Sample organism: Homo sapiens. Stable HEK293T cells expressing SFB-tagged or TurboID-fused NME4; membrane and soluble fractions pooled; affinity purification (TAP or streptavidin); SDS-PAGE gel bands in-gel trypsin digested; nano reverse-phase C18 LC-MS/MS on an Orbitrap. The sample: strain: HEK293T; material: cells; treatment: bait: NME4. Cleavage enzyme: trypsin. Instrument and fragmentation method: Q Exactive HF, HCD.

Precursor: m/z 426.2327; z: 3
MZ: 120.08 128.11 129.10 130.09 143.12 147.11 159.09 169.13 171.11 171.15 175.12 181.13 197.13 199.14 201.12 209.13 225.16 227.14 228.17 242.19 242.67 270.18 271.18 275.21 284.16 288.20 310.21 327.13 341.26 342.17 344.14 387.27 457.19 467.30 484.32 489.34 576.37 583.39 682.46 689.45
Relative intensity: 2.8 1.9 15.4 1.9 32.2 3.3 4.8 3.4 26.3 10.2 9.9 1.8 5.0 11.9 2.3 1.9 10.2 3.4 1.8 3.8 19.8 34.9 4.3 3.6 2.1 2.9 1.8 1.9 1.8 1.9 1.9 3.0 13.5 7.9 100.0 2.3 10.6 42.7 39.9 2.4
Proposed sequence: (ac)-ALDDMISTLKK
Reliability: 0.40
Alternative assignments: none of these, probability 0.60
Measured neutral mass: 1275.676 Da
Fragment ions:
129.10: y1-H2O
130.09: y1-NH3
147.11: y1
199.14: a2
209.13: b2-H2O
227.14: b2
275.21: y2
342.17: b3
457.19: b4
489.34: y4
576.37: y5
689.45: y6